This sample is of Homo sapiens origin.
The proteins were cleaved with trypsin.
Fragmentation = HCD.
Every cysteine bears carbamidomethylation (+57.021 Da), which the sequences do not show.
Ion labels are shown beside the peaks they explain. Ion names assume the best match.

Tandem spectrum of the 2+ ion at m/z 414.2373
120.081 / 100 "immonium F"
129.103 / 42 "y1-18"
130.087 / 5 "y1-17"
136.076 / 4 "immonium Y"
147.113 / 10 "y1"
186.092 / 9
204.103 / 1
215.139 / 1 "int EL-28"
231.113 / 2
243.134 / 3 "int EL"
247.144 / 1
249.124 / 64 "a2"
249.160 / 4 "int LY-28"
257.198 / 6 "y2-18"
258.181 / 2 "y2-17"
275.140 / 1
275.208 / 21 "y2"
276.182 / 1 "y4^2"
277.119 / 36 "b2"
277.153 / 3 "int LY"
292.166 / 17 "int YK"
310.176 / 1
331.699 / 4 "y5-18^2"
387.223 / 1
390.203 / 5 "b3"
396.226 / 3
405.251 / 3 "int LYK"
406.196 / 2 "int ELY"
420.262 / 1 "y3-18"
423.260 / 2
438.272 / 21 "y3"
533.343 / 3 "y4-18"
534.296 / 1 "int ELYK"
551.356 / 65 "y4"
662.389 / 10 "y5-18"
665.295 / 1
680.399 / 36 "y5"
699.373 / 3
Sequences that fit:
1) FELYKK, 0.99
PTMs: none
Mass error: +1.4 ppm
Intensity explained: 95%
Protein: MOB kinase activator 3C (MOB3C, Q70IA8)
Residues: 28-33
Precursor neutral mass: 826.460 Da